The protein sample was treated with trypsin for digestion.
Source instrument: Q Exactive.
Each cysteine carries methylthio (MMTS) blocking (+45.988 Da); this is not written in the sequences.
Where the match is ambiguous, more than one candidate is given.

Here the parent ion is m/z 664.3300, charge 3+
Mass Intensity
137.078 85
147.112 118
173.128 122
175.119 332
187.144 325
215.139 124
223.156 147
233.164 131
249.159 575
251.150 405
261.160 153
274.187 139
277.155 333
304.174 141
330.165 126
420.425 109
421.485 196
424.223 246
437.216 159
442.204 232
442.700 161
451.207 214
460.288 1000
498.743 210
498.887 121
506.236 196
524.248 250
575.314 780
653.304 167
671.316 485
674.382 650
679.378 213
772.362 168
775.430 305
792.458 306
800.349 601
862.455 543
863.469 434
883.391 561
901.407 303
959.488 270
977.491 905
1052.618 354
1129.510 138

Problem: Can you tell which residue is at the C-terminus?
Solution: R, that is, arginine.

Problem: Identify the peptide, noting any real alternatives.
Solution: HLADSFETLDSTVDSVVR
Probability: 0.99

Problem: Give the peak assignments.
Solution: 175.119: y1; 187.144: internal-TL-CO; 215.139: internal-TL; 223.156: a2; 251.150: b2; 274.187: y2; 304.174: b3-H2O; 330.165: internal-TLD; 437.216: b4; 442.204: b8-H2O++; 451.207: b8++; 460.288: y4; 498.743: b9-H2O++; 506.236: b5-H2O; 524.248: b5; 575.314: y5; 653.304: b6-H2O; 671.316: b6; 674.382: y6; 772.362: a7; 775.430: y7; 800.349: b7; 862.455: y8; 883.391: b8-H2O; 901.407: b8; 959.488: y9-H2O; 977.491: y9; 1129.510: b10

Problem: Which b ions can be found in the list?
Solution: b2, b4, b5, b6, b7, b8 and b10.

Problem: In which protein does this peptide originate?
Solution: Cytochrome b-c1 complex subunit 2, mitochondrial (LOC103510564, A0A3Q0J125), residues 311 to 328.